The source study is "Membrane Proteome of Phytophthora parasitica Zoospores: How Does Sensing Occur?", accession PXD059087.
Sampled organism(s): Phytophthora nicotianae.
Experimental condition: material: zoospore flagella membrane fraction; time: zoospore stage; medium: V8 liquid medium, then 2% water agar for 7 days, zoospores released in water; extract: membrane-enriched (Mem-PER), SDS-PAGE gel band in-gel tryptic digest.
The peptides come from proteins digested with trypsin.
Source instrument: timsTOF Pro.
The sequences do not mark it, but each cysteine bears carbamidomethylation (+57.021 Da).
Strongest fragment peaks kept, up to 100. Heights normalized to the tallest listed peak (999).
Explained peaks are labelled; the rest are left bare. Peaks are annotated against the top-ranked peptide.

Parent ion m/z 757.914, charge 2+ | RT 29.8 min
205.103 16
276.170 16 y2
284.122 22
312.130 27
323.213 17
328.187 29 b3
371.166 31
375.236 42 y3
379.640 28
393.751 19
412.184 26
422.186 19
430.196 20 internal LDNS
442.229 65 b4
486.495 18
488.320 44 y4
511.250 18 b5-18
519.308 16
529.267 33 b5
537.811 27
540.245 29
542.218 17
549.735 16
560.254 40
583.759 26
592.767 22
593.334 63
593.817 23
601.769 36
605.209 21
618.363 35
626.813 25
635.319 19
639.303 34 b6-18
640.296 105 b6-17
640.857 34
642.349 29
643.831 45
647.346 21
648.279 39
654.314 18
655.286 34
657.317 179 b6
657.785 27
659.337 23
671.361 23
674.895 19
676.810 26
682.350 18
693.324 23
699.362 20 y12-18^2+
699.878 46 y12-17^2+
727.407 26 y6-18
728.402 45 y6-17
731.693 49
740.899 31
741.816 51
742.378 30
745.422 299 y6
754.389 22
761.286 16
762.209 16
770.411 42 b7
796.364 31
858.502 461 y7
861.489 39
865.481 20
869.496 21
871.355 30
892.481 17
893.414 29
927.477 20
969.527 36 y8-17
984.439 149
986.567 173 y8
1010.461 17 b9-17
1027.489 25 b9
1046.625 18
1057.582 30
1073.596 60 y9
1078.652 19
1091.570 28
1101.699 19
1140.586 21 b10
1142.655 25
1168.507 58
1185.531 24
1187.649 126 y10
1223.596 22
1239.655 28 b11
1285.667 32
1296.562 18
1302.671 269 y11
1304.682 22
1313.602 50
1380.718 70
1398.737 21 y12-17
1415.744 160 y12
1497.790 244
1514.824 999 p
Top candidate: VLDNSQLQELVTR, 99%
Mods: none; Elemental formula: C64H111N19O23; Theoretical neutral mass: 1513.8100 Da; Cleavages seen: 10 of 12; Order not fixed by the main ion series: Q8-E9, T12-R13